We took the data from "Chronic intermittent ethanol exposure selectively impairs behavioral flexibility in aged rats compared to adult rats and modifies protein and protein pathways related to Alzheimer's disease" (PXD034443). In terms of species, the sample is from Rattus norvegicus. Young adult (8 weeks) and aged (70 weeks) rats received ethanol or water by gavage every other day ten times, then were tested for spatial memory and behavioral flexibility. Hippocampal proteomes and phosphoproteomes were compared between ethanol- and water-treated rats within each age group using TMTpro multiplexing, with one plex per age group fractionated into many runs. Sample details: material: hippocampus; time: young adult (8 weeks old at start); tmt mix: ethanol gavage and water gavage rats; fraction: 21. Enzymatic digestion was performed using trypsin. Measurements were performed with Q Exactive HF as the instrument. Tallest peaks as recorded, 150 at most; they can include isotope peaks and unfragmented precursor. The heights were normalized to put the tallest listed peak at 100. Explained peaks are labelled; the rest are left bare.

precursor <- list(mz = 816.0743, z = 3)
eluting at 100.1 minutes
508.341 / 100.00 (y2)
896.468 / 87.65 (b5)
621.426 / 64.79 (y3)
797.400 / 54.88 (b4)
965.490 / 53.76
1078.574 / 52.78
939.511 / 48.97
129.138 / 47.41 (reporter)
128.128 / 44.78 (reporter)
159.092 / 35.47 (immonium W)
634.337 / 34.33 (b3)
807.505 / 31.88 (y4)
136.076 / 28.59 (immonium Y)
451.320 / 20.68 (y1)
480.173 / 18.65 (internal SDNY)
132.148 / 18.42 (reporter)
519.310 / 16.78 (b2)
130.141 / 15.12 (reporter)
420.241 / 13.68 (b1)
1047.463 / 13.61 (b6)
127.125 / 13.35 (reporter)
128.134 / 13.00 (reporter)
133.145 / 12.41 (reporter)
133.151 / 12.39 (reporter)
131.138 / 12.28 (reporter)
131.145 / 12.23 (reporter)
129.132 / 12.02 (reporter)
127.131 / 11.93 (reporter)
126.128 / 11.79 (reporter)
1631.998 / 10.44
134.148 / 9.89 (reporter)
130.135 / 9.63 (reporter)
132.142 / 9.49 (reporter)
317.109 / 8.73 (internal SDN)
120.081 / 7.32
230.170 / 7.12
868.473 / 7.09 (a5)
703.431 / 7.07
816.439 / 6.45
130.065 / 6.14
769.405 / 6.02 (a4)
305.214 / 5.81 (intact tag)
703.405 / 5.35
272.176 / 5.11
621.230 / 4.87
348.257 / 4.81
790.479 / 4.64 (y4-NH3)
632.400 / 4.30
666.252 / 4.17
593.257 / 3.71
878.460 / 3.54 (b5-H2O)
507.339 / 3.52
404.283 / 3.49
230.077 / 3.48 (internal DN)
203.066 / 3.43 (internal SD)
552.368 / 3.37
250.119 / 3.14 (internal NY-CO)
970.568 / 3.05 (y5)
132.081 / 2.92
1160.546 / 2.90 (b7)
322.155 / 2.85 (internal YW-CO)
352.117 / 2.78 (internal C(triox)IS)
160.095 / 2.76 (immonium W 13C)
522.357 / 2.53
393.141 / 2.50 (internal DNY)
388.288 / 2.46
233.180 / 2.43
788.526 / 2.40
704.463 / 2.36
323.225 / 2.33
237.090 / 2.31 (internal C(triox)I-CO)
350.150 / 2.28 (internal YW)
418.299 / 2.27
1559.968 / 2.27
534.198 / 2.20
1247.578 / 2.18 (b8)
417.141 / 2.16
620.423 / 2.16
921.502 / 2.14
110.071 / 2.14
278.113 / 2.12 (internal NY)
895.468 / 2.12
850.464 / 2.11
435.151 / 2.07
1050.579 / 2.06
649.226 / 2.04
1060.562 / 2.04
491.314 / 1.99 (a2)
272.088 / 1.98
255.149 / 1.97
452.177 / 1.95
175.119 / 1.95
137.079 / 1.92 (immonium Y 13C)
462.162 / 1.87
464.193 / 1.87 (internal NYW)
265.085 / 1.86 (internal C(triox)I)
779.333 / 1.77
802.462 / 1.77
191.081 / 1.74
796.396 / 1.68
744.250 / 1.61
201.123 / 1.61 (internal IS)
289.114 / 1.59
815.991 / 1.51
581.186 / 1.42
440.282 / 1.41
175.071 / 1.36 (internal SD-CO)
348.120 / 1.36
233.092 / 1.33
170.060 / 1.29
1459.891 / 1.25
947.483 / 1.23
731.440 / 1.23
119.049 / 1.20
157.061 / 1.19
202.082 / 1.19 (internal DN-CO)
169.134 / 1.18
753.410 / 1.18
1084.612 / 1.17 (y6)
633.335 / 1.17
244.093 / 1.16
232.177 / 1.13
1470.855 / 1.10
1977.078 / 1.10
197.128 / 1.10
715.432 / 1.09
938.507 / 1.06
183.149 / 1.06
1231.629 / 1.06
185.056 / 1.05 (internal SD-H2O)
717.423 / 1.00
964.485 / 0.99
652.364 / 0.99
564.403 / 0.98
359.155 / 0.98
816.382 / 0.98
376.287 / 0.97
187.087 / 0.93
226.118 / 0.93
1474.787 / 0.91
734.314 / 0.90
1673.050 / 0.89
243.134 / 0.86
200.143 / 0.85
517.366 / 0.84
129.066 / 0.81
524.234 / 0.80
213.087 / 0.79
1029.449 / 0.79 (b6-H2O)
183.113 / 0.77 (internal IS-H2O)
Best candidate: (tmtpro)-DVDYVC(triox)ISDNYWLGK(tmtpro)
Confidence in the match: probable, 90%
Alternatives: none close
Theoretical neutral mass: 2445.2019 Da; Precursor error: -0.3 ppm; Order taken from the database: none